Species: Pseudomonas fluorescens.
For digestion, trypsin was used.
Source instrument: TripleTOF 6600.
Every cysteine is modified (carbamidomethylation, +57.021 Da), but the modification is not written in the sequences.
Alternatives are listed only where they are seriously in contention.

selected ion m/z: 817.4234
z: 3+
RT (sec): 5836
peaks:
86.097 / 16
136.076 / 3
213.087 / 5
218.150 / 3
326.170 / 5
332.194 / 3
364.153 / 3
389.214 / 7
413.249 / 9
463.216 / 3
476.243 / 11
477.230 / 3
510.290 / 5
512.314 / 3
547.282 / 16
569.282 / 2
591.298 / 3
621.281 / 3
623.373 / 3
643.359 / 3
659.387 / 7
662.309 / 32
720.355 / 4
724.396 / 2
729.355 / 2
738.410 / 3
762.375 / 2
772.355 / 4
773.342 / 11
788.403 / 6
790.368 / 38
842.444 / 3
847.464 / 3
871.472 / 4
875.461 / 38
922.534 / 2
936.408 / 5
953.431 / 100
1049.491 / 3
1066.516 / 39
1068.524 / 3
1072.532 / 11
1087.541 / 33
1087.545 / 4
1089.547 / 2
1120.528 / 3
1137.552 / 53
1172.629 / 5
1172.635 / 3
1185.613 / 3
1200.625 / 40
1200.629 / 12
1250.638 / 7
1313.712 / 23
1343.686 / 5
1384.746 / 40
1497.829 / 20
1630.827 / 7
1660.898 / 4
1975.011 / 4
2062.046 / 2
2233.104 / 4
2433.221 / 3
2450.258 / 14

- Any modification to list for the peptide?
  No modifications to list.

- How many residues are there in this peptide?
  A total of 24 residues.

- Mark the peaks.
  L/I immonium (86.097) | Y immonium (136.076) | internal PD (213.087) | y2 (218.150) | internal IPD (326.170) | y3 (332.194) | b3 (364.153) | y4 (389.214) | b4 (463.216) | y5 (476.243) | internal PDLIA (510.290) | y6 (547.282) | y11++ (569.282) | internal PDLIAI (623.373) | y7 (662.309) | b8 (762.375) | y8-H2O (772.355) | y8-NH3 (773.342) | y15++ (788.403) | y8 (790.368) | a9 (847.464) | b9 (875.461) | y9-NH3 (936.408) | y9 (953.431) | y10-NH3 (1049.491) | y10 (1066.516) | b11 (1087.541) | y11-NH3 (1120.528) | y11 (1137.552) | a12 (1172.629) | b12 (1200.625) | y12 (1250.638) | b13 (1313.712) | b14 (1384.746) | b15 (1497.829) | b16 (1660.898) | b19 (1975.011) | b20 (2062.046) | b22 (2233.104) | precursor (2450.258)

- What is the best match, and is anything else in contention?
  - SEFVKGGGIPDLIAIYQDASGNAK, 0.99

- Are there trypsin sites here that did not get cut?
  1; cleavage was missed after K5.